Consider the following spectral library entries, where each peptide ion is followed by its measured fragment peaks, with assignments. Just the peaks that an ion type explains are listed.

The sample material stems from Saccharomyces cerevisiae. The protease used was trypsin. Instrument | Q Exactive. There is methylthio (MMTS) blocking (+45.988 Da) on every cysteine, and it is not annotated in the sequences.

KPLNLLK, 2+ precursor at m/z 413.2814
70.066, 12 imm(P)
84.081, 100 imm(K-NH3)
86.097, 67 imm(L/I)
87.055, 2 imm(N)
101.107, 5 a1
129.102, 36 y1-H2O
130.086, 14 y1-NH3
147.112, 22 y1
226.154, 2 b2
260.196, 3 y2
325.186, 9 int(PLN)
341.217, 2 int(LNL)
349.233, 5 y6++
404.767, 8 p-NH3++
436.254, 2 b4-NH3
438.269, 11 int(PLNL)
453.275, 1 b4
487.320, 4 y4
549.335, 4 b5-NH3
551.352, 3 int(PLNLL)
566.361, 8 b5
600.405, 4 y5
679.446, 4 b6
697.457, 24 y6
Estimated probability: 0.99

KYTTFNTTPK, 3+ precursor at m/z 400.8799
84.081, 66 imm(K-NH3)
87.056, 11 imm(N)
120.081, 100 imm(F)
129.102, 50 y1-H2O
130.086, 19 y1-NH3
136.075, 18 imm(Y)
147.112, 25 y1
226.154, 10 y2-H2O
244.165, 37 y2
292.165, 5 b2
345.214, 5 y3
393.214, 6 b3
395.207, 3 p-NH3+++
476.249, 12 b4-H2O
494.259, 10 b4
543.272, 10 y5-NH3
560.303, 12 y5
Estimated probability: 0.99